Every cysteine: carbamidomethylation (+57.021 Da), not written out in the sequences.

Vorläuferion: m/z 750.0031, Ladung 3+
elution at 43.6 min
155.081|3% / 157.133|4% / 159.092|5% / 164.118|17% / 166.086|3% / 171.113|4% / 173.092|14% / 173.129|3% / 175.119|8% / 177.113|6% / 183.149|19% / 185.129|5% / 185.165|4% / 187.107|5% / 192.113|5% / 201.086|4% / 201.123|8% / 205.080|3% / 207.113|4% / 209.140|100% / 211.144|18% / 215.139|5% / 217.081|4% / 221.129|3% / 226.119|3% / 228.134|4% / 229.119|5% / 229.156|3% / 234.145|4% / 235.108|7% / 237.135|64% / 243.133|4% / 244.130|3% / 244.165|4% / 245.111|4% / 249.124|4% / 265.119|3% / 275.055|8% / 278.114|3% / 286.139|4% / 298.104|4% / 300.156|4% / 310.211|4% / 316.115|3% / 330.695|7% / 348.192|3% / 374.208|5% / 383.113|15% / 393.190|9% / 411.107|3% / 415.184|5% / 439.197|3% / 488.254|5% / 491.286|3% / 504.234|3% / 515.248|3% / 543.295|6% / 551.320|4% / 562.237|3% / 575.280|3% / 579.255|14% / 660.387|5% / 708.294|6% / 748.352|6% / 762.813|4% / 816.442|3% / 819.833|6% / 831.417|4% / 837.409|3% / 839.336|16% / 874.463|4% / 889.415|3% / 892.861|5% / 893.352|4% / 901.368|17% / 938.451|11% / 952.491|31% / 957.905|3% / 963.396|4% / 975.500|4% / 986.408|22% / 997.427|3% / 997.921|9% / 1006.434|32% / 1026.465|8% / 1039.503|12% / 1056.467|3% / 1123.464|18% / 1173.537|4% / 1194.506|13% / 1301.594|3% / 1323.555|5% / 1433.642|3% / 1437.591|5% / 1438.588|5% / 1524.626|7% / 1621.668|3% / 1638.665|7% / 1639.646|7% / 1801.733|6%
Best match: HVPIYNSNEAHFMEGESMR
Estimated confidence: 0.99
Next best: -
PTMs: none
Elemental formula: C96H142N28O31S2
Theoretical neutral mass: 2246.9837 Da
Cleavages seen: 15 of 18
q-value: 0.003
Measured neutral mass: 2246.987 Da
Termini: one end was not made by the enzyme
Residues whose order the peaks leave open: H1-V2, G15-E16, S17-M18
Peak labels: y1 (175.12); y3 (393.19); y5 (579.26); y6 (708.29); y7 (839.34); y8 (986.41); y9 (1123.46); y9++ (562.24); y10 (1194.51); y11 (1323.56); y12 (1437.59); y13 (1524.63); y13++ (762.81); y14 (1638.67); y14++ (819.83); y15 (1801.73); y15++ (901.37); y16++ (957.91); y17++ (1006.43); b2 (237.14); y15-NH3++ (892.86); y17-H2O++ (997.43); y17-NH3++ (997.92); a2 (209.14); int(EA-CO) (173.09); int(PI-CO) (183.15); int(EA) (201.09); int(PI) (211.14); int(ES) (217.08); int(YN) (278.11); int(EGE-H2O) (298.10); int(VPI) (310.21); int(EGE) (316.12); int(PIY) (374.21); int(PIYN) (488.25); int(PIYNS) (575.28); y12 isotope (1438.59)

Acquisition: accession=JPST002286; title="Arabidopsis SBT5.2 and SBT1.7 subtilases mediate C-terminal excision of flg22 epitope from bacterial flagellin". Digest: trypsin. Acquisition details: instrument Q Exactive, fragmentation HCD.